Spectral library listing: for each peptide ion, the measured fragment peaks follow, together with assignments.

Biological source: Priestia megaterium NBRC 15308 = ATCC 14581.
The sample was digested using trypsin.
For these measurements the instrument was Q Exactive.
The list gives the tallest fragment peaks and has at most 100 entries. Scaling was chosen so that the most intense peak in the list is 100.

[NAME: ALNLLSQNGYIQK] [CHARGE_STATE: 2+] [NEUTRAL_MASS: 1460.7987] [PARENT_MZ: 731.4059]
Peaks
101.071 [18][imm(Q)]  104.648 [5]  120.081 [24]  128.082 [6]  129.065 [16]
129.102 [78][y1-H2O]  130.086 [29][y1-NH3]  136.075 [28][imm(Y)]  143.118 [30]  147.113 [28][y1]
155.118 [5]  157.134 [75][a2]  158.679 [5]  169.097 [5]  171.112 [26]
183.112 [22]  185.128 [71][b2]  187.071 [9]  195.076 [5]  197.165 [8]
199.181 [7]  200.139 [50]  201.123 [5]  211.107 [5]  211.143 [5]
212.103 [5]  222.124 [8]  223.039 [5]  225.123 [9]  225.160 [11]
225.195 [14]  227.103 [8]  228.134 [54]  239.113 [7]  240.097 [12]
240.134 [15]  241.081 [5]  242.148 [15]  244.165 [5]  253.191 [19]
254.149 [13]  257.159 [19][y2-H2O]  258.143 [33][y2-NH3]  270.178 [23]  275.170 [16][y2]
298.212 [8]  299.171 [100][b3]  313.224 [6]  324.189 [12]  335.133 [7][int. NGY]
341.218 [33][int. LNL]  367.233 [20]  369.141 [6]  371.229 [9][y3-NH3]  384.258 [22][a4]
388.254 [16][y3]  399.223 [5]  412.254 [29][b4]  413.166 [7]  446.164 [5]
464.953 [5]  474.236 [9]  480.318 [11]  487.254 [5]  608.341 [10][y5]
722.380 [17][y6]  729.378 [6]  759.334 [12]  833.409 [11][y7-NH3]  937.463 [26][y8]
963.422 [11]  1050.550 [17][y9]
//
Confidence in the match: very strong

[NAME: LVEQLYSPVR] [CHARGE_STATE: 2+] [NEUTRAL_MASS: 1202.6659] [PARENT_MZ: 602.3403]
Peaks
84.045 [14][imm(E-H2O)]  84.081 [12]  86.097 [100][imm(L/I)]  86.101 [1]  88.746 [2]
101.071 [7][imm(Q)]  102.055 [6][imm(E)]  106.084 [1]  107.640 [1]  112.087 [2][imm(R-NH3)]
120.081 [14]  129.066 [13]  129.102 [14]  130.065 [2]  130.085 [2]
133.625 [1]  136.076 [26][imm(Y)]  141.066 [1]  145.061 [2]  147.076 [3]
147.113 [2]  157.108 [2][y1-H2O]  157.133 [7]  158.092 [4][y1-NH3]  169.133 [4][int. PV-CO]
173.055 [6]  175.119 [18][y1]  185.092 [3][int. SP]  185.129 [5]  185.165 [67][a2]
186.088 [2]  193.097 [18]  196.145 [2]  197.128 [7][int. PV]  201.123 [4][int. VE-CO]
207.112 [2]  211.106 [1][int. VE-H2O]  212.102 [4]  213.160 [19][b2]  214.156 [1]
221.091 [7]  223.071 [2]  225.124 [2]  229.119 [3][int. VE]  233.164 [2]
240.097 [18][int. EQ-H2O]  241.079 [2]  243.133 [4]  249.160 [3]  258.109 [4][int. EQ]
274.183 [1][y2]  289.156 [2]  292.826 [1]  325.187 [3]  342.208 [2][b3]
344.159 [3]  353.181 [7]  354.215 [4][y3-NH3]  362.504 [2]  371.195 [3]
371.239 [15][y3]  375.566 [1]  388.334 [2]  424.023 [2]  458.272 [27][y4]
491.256 [3]  620.300 [3]  621.333 [32][y5]  733.374 [3]  734.413 [13][y6]
862.470 [6][y7]  991.517 [6][y8]  1162.893 [2]
//
Confidence in the match: very strong

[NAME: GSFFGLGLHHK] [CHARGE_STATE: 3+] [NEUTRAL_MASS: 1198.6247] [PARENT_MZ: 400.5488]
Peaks
84.045 [2]  84.081 [20][imm(K-NH3)]  86.097 [49][imm(L/I)]  91.054 [2]  99.056 [7]
101.071 [1]  102.055 [2]  103.055 [4]  110.071 [9][imm(H)]  117.066 [8][a2]
120.081 [100][imm(F)]  129.102 [17][y1-H2O]  130.065 [1]  130.086 [7][y1-NH3]  136.076 [8]
143.118 [10][int. GL-CO]  144.081 [1]  145.061 [5][b2]  147.113 [10][y1]  156.078 [1]
171.112 [3][int. GL]  171.149 [3]  175.118 [6]  177.102 [2][int. FG-CO]  183.113 [2]
183.149 [1]  185.165 [2]  186.091 [2]  187.144 [3]  199.144 [5]
199.163 [1]  199.180 [19]  201.123 [3]  205.096 [2][int. FG]  207.113 [6]
218.151 [2]  226.119 [1]  227.175 [5]  229.118 [1]  240.133 [2]
249.124 [2]  258.145 [3]  266.161 [6][y2-H2O]  267.148 [8][y2-NH3]  274.117 [1][b3-H2O]
275.125 [5][int. HH]  276.156 [3]  284.173 [2][y2]  308.171 [1][int. GLH]  375.223 [5]
381.223 [1][y7²⁺]  403.221 [1][y3-H2O]  417.235 [2]  418.995 [6]  421.229 [2][y3]
445.230 [2][int. GLHH]  471.293 [1]  474.292 [2]  573.354 [5]  591.335 [6][y5]
761.442 [1][y7]
//
Confidence in the match: very strong

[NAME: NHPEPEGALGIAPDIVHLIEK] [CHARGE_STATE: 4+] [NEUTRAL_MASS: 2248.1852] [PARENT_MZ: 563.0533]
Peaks
157.133 [7]  158.093 [10]  159.091 [53]  166.086 [48]  166.964 [8]
168.961 [9]  170.117 [9]  171.077 [7]  171.113 [41]  173.128 [5]
175.119 [53]  185.093 [8]  185.128 [12]  187.071 [7]  197.128 [84]
199.072 [5]  199.108 [11]  199.180 [19]  204.134 [16]  213.087 [97]
214.119 [8]  215.139 [62]  225.123 [13]  227.103 [23]  227.175 [7]
235.082 [18][b2-NH3]  236.112 [5]  240.134 [9]  242.150 [20][int. GAL]  243.134 [10]
244.129 [6]  251.150 [12]  252.108 [27][b2]  258.145 [16][y2-H2O]  265.129 [11]
276.155 [11][y2]  284.125 [26][int. PEG]  312.155 [26]  317.218 [13]  322.187 [29]
326.169 [34][int. PDI]  327.129 [21]  346.224 [13]  349.193 [9]  350.218 [15][int. IVH]
364.236 [8][int. HLI]  389.239 [10][y3]  413.145 [7]  416.683 [7][b8²⁺]  418.997 [7]
420.229 [13]  422.227 [8]  428.253 [5]  453.229 [94]  461.175 [10][b4-NH3]
478.205 [25][b4]  483.783 [5][y8²⁺]  491.266 [26]  493.269 [16]  502.320 [11][y4]
503.279 [16]  510.221 [11][int. PEPEG]  529.233 [6]  567.828 [18][y10²⁺]  568.255 [74]
573.207 [5]  590.233 [11]  604.348 [25]  606.353 [14]  628.301 [14]
639.379 [45][y5]  646.344 [7]  666.368 [5]  673.383 [5]  675.383 [27][int. PDIVHL]
678.271 [6]  680.275 [9]  730.410 [43]  737.306 [6]  738.451 [29][y6]
754.334 [70]  761.319 [49][b7]  768.413 [6]  788.466 [11]  793.419 [8]
815.334 [8][b8-NH3]  832.358 [78][b8]  836.398 [12]  838.401 [25]  851.538 [10][y7]
859.496 [8]  865.370 [7]  883.377 [48]  966.566 [26][y8]  988.368 [10]
990.354 [14]  1002.460 [9][b10]  1063.618 [100][y9]  1064.607 [19]  1109.892 [5]
//
Confidence in the match: very strong

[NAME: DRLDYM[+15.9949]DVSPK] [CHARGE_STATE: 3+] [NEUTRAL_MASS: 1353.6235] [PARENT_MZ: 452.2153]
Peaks
67.174 [5]  67.178 [11]  69.070 [5]  70.066 [66][imm(P)]  72.081 [74][imm(V)]
74.061 [13][y1²⁺]  74.064 [2]  83.060 [2]  84.045 [22]  84.081 [75][imm(K-NH3)]
86.097 [86][imm(L/I)]  87.056 [2]  88.040 [6][a1]  91.054 [3]  91.872 [2]
97.753 [2]  99.301 [2]  101.071 [5]  101.108 [5][imm(K)]  102.056 [4]
104.053 [23][imm(M)]  110.072 [4]  112.087 [4][imm(R-NH3)]  115.087 [3]  116.071 [9]
120.081 [26]  129.066 [9]  129.102 [100][y1-H2O]  130.065 [70]  130.086 [35][y1-NH3]
132.081 [16]  136.076 [47][imm(Y)]  140.082 [5]  141.102 [3]  143.118 [4]
147.113 [62][y1]  156.081 [2]  157.096 [2][y3-H2O²⁺]  157.108 [2]  157.133 [3]
158.092 [6]  159.091 [63]  169.076 [6]  169.097 [4]  170.060 [22]
171.077 [2]  173.129 [3]  175.119 [26]  177.102 [43]  183.113 [8]
185.091 [3]  185.128 [3]  185.164 [7]  186.123 [2]  187.088 [4]
187.108 [16]  195.113 [2]  197.071 [3]  197.129 [11]  199.088 [3]
199.107 [9]  201.124 [14]  202.072 [3]  204.134 [3]  205.097 [27]
212.139 [9]  213.123 [10]  214.098 [37]  215.139 [3]  227.103 [4]
228.113 [2]  229.118 [6]  230.149 [36]  232.140 [26]  244.165 [14][y2]
246.090 [6]  248.160 [77]  249.124 [2]  255.108 [6][b2-NH3]  261.123 [8]
272.139 [9][b2]  272.171 [52]  283.122 [5]  306.146 [17]  328.146 [5]
331.197 [7][y3]  395.191 [2]  399.199 [2]  417.213 [5]  434.240 [11]
500.241 [5][b4]  530.229 [5]  533.444 [2]  575.662 [2]
//
Confidence in the match: strong